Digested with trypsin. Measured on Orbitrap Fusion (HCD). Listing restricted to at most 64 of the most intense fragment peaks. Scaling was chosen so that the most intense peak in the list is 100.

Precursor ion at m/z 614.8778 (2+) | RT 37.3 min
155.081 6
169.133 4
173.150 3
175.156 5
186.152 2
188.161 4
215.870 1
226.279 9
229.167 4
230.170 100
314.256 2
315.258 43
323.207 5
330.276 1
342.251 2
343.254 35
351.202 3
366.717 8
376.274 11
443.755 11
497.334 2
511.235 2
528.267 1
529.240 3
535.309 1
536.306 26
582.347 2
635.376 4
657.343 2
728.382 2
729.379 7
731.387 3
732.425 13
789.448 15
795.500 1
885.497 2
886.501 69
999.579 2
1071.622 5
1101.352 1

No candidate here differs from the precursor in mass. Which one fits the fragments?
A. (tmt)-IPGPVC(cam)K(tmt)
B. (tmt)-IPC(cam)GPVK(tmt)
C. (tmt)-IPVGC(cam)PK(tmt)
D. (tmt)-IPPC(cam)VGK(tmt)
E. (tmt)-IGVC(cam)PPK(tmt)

A, (tmt)-IPGPVC(cam)K(tmt). Matches (b and y ions) = 9 for A, 5 for B, 5 for C, 5 for D and 4 for E.

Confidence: near certain
Marked peaks: y1 (376.274); y2 (536.306); y3 (635.376); y4 (732.425); y4++ (366.717); y5 (789.448); y6 (886.501); y6++ (443.755); b1 (343.254); a1 (315.258); int. PG (155.081); int. PGPV (351.202); int. PGPVC(cam) (511.235); whole tag (230.170)